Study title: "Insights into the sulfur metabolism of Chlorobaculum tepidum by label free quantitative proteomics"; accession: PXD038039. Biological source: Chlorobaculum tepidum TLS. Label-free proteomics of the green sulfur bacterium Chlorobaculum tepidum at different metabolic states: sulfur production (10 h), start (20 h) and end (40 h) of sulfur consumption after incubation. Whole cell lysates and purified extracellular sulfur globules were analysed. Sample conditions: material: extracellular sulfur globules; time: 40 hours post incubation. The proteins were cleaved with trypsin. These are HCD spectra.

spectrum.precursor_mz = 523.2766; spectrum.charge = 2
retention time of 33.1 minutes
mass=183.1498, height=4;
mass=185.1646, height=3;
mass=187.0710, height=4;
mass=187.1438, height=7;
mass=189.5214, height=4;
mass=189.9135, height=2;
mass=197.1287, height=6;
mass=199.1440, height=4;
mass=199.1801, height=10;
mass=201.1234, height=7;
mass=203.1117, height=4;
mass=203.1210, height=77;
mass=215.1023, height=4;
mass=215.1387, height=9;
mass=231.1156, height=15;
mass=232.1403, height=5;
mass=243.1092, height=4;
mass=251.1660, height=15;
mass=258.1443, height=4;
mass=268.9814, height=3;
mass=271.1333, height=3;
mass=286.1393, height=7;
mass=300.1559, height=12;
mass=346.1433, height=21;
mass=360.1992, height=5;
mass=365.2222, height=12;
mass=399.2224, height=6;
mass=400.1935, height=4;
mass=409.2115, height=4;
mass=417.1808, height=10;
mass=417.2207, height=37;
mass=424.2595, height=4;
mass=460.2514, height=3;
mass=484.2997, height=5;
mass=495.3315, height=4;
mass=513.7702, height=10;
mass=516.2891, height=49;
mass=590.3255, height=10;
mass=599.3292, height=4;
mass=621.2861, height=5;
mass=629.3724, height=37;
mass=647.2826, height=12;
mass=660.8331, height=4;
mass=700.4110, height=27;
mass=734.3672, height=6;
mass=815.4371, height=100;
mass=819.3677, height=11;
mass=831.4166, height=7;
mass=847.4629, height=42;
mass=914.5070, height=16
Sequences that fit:
1. MVDALVGQGR - almost certain, 99%
Chemical formula: C43H76N14O14S
Bond coverage: 8 of 9
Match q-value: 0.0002
Precursor neutral mass: 1044.539 Da
Assigned peaks: 232.1403: y2, 360.1992: y3, 417.2207: y4, 516.2891: y5, 629.3724: y6, 700.4110: y7, 815.4371: y8, 914.5070: y9, 231.1156: b2, 346.1433: b3, 417.1808: b4, 400.1935: y4-NH3, 203.1210: a2, 187.0710: internal DA, 215.1023: internal VD, 243.1092: internal GQG, 286.1393: internal VDA, 300.1559: internal DAL, 399.2224: internal VDAL